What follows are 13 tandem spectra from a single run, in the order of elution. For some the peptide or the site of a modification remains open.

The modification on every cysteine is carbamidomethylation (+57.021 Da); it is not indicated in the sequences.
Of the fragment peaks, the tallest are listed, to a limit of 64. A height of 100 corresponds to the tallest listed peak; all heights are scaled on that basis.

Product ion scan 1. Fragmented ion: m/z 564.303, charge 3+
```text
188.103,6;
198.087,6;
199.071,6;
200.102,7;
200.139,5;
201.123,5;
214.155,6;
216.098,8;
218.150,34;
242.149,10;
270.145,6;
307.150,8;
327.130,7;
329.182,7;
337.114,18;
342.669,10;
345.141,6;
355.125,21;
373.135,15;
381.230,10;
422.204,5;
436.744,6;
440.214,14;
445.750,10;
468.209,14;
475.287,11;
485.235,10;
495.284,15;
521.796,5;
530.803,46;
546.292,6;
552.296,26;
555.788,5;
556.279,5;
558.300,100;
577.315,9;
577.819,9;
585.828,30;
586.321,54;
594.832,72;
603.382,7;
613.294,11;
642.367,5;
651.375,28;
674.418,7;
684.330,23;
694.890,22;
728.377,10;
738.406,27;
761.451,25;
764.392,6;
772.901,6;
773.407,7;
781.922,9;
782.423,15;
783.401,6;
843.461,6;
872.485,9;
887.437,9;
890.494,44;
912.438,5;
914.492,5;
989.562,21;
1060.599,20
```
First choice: QSSSIQAVESAKKEAK [secure, 99%]
Modifications: none
Source protein: MICOS complex subunit MIC60 (CTHT_0073820, G0SHY5)
Explained peaks: 188.103 (a2) | 198.087 (b2-H2O) | 199.071 (b2-NH3) | 200.102 (QA internal) | 200.139 (y2-H2O) | 201.123 (y2-NH3) | 214.155 (IQ-CO internal) | 216.098 (b2) | 218.150 (y2) | 242.149 (IQ internal) | 329.182 (y3-H2O) | 373.135 (b4-NH3) | 381.230 (y7++) | 436.744 (y8-H2O++) | 445.750 (y8++) | 475.287 (y4) | 485.235 (b5-H2O) | 495.284 (y9++) | 521.796 (y10-H2O++) | 530.803 (y10++) | 558.300 (precursor-H2O+++) | 585.828 (y11-H2O++) | 586.321 (y11-NH3++) | 594.832 (y11++) | 603.382 (y5) | 613.294 (b6-H2O) | 642.367 (y12-H2O++) | 651.375 (y12++) | 674.418 (y6) | 684.330 (b7-H2O) | 694.890 (y13++) | 728.377 (b14-H2O++) | 738.406 (y14++) | 761.451 (y7) | 764.392 (b15-NH3++) | 772.901 (b15++) | 773.407 (y15-NH3++) | 781.922 (y15++) | 782.423 (y15++ iso1) | 783.401 (b8-H2O) | 872.485 (y8-H2O) | 890.494 (y8) | 912.438 (b9-H2O) | 989.562 (y9) | 1060.599 (y10)

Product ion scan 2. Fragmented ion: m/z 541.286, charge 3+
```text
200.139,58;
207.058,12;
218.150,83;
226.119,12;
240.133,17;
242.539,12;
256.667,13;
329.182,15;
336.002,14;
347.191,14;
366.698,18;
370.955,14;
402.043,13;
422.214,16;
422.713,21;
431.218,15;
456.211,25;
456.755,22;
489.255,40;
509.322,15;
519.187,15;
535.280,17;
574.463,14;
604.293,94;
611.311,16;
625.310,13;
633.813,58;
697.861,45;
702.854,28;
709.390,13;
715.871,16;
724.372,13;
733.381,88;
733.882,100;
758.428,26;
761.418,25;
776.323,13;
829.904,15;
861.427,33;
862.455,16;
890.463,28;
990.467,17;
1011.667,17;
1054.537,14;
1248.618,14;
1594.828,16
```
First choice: GVAKYLEEKGAEEAK [secure, 99%]
Modifications: none
Source protein: NADH-ubiquinone oxidoreductase-like protein (CTHT_0063510, G0SEF0)
Explained peaks: 200.139 (a3) | 218.150 (y2) | 329.182 (y3-H2O) | 347.191 (y3) | 366.698 (y7++) | 422.214 (y8-H2O++) | 431.218 (y8++) | 489.255 (y13+++) | 535.280 (precursor-H2O+++) | 604.293 (y6) | 633.813 (y11++) | 697.861 (y12++) | 702.854 (b13++) | 724.372 (y13-H2O++) | 733.381 (y13++) | 733.882 (y13++ iso1) | 761.418 (b7) | 861.427 (y8) | 890.463 (b8) | 990.467 (y9) | 1248.618 (y11-H2O)

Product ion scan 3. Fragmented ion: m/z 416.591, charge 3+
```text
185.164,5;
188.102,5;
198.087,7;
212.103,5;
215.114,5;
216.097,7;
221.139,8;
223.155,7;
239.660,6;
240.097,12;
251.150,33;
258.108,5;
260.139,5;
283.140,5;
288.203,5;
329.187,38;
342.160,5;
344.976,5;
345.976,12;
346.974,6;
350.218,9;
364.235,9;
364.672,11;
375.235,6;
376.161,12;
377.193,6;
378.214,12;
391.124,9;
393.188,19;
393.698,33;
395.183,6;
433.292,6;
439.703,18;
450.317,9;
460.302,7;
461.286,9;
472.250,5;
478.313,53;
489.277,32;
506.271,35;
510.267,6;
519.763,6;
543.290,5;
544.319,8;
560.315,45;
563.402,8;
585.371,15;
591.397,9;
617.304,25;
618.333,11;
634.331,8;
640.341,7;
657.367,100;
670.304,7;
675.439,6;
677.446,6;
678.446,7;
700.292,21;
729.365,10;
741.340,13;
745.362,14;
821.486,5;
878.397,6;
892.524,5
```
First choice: KVLHIPANSLR [secure, 99%]
Modifications: none
Source protein: Transmembrane GTPase-like protein (CTHT_0026580, G0S6K9)
Explained peaks: 239.660 (b4++) | 283.140 (PAN internal) | 288.203 (y2) | 329.187 (y6++) | 350.218 (VLH internal) | 364.235 (LHI internal) | 375.235 (y3) | 450.317 (a4) | 460.302 (b4-H2O) | 461.286 (b4-NH3) | 472.250 (y4-NH3) | 478.313 (b4) | 489.277 (y4) | 543.290 (y5-NH3) | 560.315 (y5) | 563.402 (a5) | 591.397 (b5) | 640.341 (y6-NH3) | 657.367 (y6)

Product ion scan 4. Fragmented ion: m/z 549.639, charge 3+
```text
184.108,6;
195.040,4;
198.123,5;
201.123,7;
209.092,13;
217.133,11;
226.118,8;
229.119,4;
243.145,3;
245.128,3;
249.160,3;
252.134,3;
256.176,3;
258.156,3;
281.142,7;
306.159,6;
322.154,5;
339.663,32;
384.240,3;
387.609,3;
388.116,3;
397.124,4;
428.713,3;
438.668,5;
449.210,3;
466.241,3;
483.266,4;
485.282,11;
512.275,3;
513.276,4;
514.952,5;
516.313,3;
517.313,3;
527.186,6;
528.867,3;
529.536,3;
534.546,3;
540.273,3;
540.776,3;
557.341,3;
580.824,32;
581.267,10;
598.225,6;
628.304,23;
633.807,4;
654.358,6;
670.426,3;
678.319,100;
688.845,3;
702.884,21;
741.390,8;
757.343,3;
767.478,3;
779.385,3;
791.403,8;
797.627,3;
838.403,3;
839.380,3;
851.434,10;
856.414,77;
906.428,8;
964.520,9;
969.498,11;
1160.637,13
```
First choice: NKPFPVLSQDKFAR [probable, 90%]
Modifications: none
Source protein: Exocyst complex protein EXO70 (CTHT_0034090, G0S641)
Explained peaks: 226.118 (b2-NH3) | 243.145 (b2) | 580.824 (y10++) | 654.358 (y11++) | 702.884 (y12++) | 851.434 (y7) | 964.520 (y8) | 1160.637 (y10)

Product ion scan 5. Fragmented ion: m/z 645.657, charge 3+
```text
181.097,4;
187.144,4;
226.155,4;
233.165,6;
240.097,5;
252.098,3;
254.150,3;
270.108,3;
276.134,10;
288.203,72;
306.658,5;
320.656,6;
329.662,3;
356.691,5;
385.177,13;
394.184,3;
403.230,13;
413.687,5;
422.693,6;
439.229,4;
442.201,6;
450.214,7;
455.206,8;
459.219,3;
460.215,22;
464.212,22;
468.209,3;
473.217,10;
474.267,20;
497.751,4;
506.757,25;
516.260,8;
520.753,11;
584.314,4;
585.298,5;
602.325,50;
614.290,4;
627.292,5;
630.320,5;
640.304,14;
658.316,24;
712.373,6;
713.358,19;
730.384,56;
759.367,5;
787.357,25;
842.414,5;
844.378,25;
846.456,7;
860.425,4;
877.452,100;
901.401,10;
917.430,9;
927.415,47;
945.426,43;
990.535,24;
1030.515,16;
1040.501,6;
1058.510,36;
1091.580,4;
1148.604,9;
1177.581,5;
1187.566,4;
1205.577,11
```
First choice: RESSPTEGTLFQQADLR [secure, 99%]
Modifications: none
Source protein: DUF676 domain-containing protein (CTHT_0042740, G0SAL8)
Explained peaks: 276.134 (FQ internal) | 288.203 (y2) | 320.656 (b6-H2O++) | 329.662 (b6++) | 356.691 (y6-H2O++) | 385.177 (b7-H2O++) | 394.184 (b7++) | 403.230 (y3) | 413.687 (b8-H2O++) | 422.693 (b8++) | 439.229 (y7++) | 442.201 (b4-H2O) | 460.215 (b4) | 464.212 (b9-H2O++) | 473.217 (b9++) | 474.267 (y4) | 520.753 (b10-H2O++) | 584.314 (y5-H2O) | 585.298 (y5-NH3) | 602.325 (y5) | 630.320 (y11-H2O++) | 640.304 (b6-H2O) | 658.316 (b6) | 712.373 (y6-H2O) | 713.358 (y6-NH3) | 730.384 (y6) | 759.367 (a7) | 787.357 (b7) | 844.378 (b8) | 860.425 (y7-NH3) | 877.452 (y7) | 917.430 (a9) | 927.415 (b9-H2O) | 945.426 (b9) | 990.535 (y8) | 1030.515 (a10) | 1040.501 (b10-H2O) | 1058.510 (b10) | 1091.580 (y9) | 1148.604 (y10) | 1177.581 (a11) | 1187.566 (b11-H2O) | 1205.577 (b11)

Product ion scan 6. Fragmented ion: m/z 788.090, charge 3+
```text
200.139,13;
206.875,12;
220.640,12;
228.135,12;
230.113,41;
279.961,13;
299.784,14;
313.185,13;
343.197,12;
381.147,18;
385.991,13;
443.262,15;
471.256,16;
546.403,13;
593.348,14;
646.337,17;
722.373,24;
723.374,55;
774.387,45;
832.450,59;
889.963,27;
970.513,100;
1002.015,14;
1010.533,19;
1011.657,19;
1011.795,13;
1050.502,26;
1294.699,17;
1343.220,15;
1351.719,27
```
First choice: TGALQLDPSKGPVQPVQITCPR [probable, 90%]
Modifications: only the fixed ones
Source protein: DUF1996 domain-containing protein (CTHT_0027450, G0S751)
Explained peaks: 200.139 (VQ-CO internal) | 228.135 (VQ internal) | 230.113 (b3) | 313.185 (ALQ internal) | 343.197 (b4) | 443.262 (a5) | 471.256 (b5) | 646.337 (y5) | 774.387 (y6) | 832.450 (y15++) | 889.963 (y16++) | 970.513 (y8) | 1002.015 (y18-NH3++) | 1010.533 (y18++) | 1294.699 (y11) | 1351.719 (y12)

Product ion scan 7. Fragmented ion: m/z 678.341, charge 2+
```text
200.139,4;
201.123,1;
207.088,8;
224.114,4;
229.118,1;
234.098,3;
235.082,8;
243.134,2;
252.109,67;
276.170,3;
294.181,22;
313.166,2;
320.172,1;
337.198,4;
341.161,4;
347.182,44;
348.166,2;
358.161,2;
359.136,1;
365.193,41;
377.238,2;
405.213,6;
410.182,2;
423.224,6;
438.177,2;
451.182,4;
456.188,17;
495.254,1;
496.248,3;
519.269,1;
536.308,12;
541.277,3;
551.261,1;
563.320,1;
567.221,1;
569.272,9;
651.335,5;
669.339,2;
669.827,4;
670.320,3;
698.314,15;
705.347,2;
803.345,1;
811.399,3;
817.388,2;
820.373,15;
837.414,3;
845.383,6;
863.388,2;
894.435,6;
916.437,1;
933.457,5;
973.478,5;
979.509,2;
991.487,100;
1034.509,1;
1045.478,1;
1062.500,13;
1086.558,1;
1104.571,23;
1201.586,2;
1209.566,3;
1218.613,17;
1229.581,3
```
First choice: HNIPGWDIEFK [secure, 99%]
Modifications: none
Source protein: Large ribosomal subunit protein mL38 (CTHT_0028920, G0S7V2)
Explained peaks: 201.123 (DI-CO internal) | 224.114 (a2) | 229.118 (DI internal) | 234.098 (b2-H2O) | 235.082 (b2-NH3) | 243.134 (IE internal) | 252.109 (b2) | 276.170 (y2-H2O) | 294.181 (y2) | 337.198 (a3) | 341.161 (PGW internal) | 347.182 (b3-H2O) | 348.166 (b3-NH3) | 358.161 (DIE internal) | 359.136 (GWD internal) | 365.193 (b3) | 405.213 (y3-H2O) | 423.224 (y3) | 456.188 (PGWD internal) | 496.248 (y8++) | 519.269 (b5) | 536.308 (y4) | 569.272 (PGWDI internal) | 651.335 (y5) | 669.339 (precursor-H2O++) | 669.827 (precursor-NH3++) | 698.314 (PGWDIE internal) | 705.347 (b6) | 803.345 (b7-NH3) | 820.373 (b7) | 837.414 (y6) | 894.435 (y7) | 916.437 (b8-NH3) | 933.457 (b8) | 973.478 (y8-H2O) | 991.487 (y8) | 1034.509 (a9) | 1045.478 (b9-NH3) | 1062.500 (b9) | 1086.558 (y9-H2O) | 1104.571 (y9) | 1201.586 (y10-NH3) | 1209.566 (b10) | 1218.613 (y10)

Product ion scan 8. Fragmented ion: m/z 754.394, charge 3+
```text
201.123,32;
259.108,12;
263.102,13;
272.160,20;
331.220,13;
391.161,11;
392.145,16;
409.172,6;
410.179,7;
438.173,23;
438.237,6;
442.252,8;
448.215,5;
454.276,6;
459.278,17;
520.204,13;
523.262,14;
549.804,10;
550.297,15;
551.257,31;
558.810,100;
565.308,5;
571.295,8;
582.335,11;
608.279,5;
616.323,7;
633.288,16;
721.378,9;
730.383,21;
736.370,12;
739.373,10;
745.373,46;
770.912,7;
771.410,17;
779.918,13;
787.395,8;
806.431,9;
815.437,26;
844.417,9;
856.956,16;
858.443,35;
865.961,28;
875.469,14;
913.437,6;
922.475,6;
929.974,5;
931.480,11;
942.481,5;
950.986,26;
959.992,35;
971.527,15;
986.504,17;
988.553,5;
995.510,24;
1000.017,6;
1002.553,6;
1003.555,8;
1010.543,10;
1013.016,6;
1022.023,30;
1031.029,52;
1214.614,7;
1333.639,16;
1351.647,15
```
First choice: TVAAGMTAVGSALASIREEDRR [probable, 90%]
Modifications: none
Source protein: Peroxin 22-like protein (CTHT_0007180, G0RYM1)
Explained peaks: 201.123 (b2) | 272.160 (b3) | 331.220 (y2) | 721.378 (y13-H2O++) | 730.383 (y13++) | 770.912 (b17-NH3++) | 771.410 (y14-NH3++) | 779.918 (y14++) | 806.431 (y15-H2O++) | 815.437 (y15++) | 856.956 (y16-H2O++) | 865.961 (y16++) | 922.475 (y17-H2O++) | 931.480 (y17++) | 950.986 (y18-H2O++) | 959.992 (y18++) | 986.504 (y19-H2O++) | 995.510 (y19++) | 1022.023 (y20-H2O++) | 1031.029 (y20++)

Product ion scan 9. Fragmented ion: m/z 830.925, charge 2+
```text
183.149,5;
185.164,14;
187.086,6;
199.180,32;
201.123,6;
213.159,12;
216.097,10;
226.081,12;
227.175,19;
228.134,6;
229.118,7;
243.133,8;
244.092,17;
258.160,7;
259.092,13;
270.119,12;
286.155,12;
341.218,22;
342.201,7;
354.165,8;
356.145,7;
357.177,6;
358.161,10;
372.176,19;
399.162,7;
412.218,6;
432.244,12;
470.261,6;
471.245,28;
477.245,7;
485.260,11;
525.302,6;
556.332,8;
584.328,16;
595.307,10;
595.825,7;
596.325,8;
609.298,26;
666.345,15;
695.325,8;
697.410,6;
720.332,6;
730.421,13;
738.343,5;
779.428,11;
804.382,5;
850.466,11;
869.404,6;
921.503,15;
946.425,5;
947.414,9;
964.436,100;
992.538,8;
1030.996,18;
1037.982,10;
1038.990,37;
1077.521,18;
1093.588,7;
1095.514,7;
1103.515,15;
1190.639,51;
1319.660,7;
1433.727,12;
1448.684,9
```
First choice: IVEELLPEEPIEHN [secure, 99%]
Modifications: none
Source protein: Putative carbohydrate transmembrane transporter protein (CTHT_0027350, G0S741)
Explained peaks: 185.164 (a2) | 213.159 (b2) | 270.119 (y2) | 342.201 (b3) | 354.165 (EEL-H2O internal) | 356.145 (PEE internal) | 358.161 (VEE internal) | 372.176 (EEL internal) | 399.162 (y3) | 471.245 (b4) | 477.245 (PIEH internal) | 485.260 (EELL internal) | 556.332 (a5) | 584.328 (b5) | 609.298 (y5) | 695.325 (PEEPIE internal) | 697.410 (b6) | 720.332 (y6-H2O) | 738.343 (y6) | 946.425 (y8-H2O) | 947.414 (y8-NH3) | 964.436 (y8) | 1077.521 (y9) | 1448.684 (y12)

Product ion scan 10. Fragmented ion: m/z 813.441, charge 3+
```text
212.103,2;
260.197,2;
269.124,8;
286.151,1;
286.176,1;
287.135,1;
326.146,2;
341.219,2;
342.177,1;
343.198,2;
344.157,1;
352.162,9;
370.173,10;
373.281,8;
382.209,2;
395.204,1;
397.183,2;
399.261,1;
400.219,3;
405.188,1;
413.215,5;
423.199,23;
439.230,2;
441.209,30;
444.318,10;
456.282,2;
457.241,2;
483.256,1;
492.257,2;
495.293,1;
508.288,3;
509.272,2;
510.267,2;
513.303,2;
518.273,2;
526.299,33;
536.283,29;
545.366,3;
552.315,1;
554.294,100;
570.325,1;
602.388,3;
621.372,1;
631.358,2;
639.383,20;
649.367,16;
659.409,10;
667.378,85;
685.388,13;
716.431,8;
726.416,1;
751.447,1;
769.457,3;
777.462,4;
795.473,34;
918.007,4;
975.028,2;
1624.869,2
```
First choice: GVYGLNPIPIEYARPQVETPPK [uncertain, 60%]
Explained peaks: 341.219 (y3) | 526.299 (y9++) | 918.007 (y16++) | 975.028 (y17++) | 1624.869 (y14)

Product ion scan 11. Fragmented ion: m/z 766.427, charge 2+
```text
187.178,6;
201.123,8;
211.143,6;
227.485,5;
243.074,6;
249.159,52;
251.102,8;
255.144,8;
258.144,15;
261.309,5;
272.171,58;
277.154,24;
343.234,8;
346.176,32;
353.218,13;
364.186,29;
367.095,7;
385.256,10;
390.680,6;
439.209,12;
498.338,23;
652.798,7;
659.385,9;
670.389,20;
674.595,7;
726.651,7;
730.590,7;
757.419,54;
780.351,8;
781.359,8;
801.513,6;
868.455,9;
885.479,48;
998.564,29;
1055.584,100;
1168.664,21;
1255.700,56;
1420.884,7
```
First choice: IYSLGLQSGDLIPR [secure, 99%]
Modifications: none
Source protein: Mannose 6-phosphate receptor-like protein (CTHT_0022100, G0S406)
Explained peaks: 201.123 (SL internal) | 211.143 (IP internal) | 249.159 (a2) | 251.102 (YS internal) | 255.144 (y2-NH3) | 258.144 (SLG internal) | 272.171 (y2) | 277.154 (b2) | 346.176 (b3-H2O) | 364.186 (b3) | 385.256 (y3) | 498.338 (y4) | 670.389 (y6) | 757.419 (y7) | 868.455 (y8-NH3) | 885.479 (y8) | 998.564 (y9) | 1055.584 (y10) | 1168.664 (y11) | 1255.700 (y12)

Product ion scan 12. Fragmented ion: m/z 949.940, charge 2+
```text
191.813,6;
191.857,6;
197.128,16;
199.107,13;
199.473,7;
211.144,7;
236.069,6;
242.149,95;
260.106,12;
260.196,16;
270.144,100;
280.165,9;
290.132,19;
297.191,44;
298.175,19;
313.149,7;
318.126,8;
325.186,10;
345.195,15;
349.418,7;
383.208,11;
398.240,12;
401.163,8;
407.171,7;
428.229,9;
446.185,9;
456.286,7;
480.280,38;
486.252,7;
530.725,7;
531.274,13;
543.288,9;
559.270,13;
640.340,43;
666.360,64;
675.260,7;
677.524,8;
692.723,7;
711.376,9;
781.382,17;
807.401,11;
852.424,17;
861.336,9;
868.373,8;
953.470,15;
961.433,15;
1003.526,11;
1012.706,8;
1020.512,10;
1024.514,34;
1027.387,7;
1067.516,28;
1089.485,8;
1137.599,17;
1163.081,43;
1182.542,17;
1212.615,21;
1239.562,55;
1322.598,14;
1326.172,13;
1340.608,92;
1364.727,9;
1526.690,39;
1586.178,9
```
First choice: LGAMWTGDNTADWGYLK [secure, 99%]
Modifications: none
Source protein: alpha-glucosidase (CTHT_0064960, G0SG42)
Explained peaks: 242.149 (b3) | 260.106 (GAM internal) | 260.196 (y2) | 290.132 (MW-CO internal) | 318.126 (MW internal) | 407.171 (WGY internal) | 446.185 (GAMW internal) | 480.280 (y4) | 531.274 (a5) | 559.270 (b5) | 666.360 (y5) | 781.382 (y6) | 852.424 (y7) | 953.470 (y8) | 1067.516 (y9) | 1182.542 (y10) | 1239.562 (y11) | 1322.598 (y12-H2O) | 1340.608 (y12) | 1526.690 (y13)
Further peaks fit a co-eluting peptide: TPNLVGFDQRELDQVLGGAQAPPPSSR (3+, m/z 950.49): 199.107 (b2) | 313.149 (b3) | 543.288 (y5) | 640.340 (y6) | 711.376 (y7) | 1024.514 (y11) | 1137.599 (y12) | 1364.727 (y14)

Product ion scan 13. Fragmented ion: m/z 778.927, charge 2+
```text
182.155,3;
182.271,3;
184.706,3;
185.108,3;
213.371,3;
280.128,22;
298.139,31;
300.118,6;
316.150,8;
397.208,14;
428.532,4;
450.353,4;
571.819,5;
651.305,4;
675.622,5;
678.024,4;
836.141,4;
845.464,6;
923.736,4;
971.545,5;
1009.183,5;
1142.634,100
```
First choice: (ac)-ATTVPSIACLGVIGR [uncertain, 60%]
Explained peaks: 298.139 (b3-H2O) | 316.150 (b3) | 397.208 (b4-H2O) | 571.819 (y11++) | 845.464 (y8) | 1142.634 (y11)

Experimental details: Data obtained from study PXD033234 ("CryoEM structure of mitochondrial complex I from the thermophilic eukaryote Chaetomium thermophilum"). Source species: Thermochaetoides thermophila. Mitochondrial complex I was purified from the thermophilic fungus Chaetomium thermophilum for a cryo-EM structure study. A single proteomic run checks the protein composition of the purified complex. Recorded for this sample: material: purified mitochondrial complex I. The digesting enzyme was trypsin. Setup: Orbitrap Fusion Lumos, HCD.